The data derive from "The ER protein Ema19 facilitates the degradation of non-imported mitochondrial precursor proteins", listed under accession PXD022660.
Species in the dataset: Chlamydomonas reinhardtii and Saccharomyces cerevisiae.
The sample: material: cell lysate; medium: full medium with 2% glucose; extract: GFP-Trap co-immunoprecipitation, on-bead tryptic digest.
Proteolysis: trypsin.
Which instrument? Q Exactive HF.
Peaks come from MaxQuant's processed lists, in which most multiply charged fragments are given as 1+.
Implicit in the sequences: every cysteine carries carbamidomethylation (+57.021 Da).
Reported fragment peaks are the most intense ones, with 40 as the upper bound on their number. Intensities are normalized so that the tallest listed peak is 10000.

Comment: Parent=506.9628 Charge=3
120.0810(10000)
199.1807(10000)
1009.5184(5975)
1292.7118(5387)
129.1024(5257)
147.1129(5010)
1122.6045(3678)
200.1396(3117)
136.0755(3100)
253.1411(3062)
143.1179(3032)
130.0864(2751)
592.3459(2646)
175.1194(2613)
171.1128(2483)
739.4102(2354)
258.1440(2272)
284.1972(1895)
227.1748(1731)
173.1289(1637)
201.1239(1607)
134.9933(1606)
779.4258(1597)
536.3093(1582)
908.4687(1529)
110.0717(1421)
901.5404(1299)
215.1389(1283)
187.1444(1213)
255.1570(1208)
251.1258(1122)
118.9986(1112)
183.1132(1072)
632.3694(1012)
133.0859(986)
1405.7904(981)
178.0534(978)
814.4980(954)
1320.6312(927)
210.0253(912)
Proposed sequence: LIGLLTEKDIFEK
How sure: 99%
Theoretical neutral mass: 1517.8705 Da
Error: -2.6 ppm
Explained intensity: 66%
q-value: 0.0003
Protein match: Cullin-3 (CUL3, P53202)
Position in protein: 419-431
Neutral mass: 1517.867 Da
Residues the ladder does not order: K8-D9, I10-E12
Matched peaks:
F immonium	120.0810
y1-H2O	129.1024
y1-NH3	130.0864
internal-IG-CO	143.1179
y1	147.1129
internal-IG	171.1128
internal-LT-CO	187.1444
a2	199.1807
internal-LT	215.1389
b2	227.1748
y2-H2O	258.1440
b3	284.1972
y4	536.3093
y6	779.4258
y7	908.4687
y8	1009.5184
y9	1122.6045
y11	1292.7118
y12	1405.7904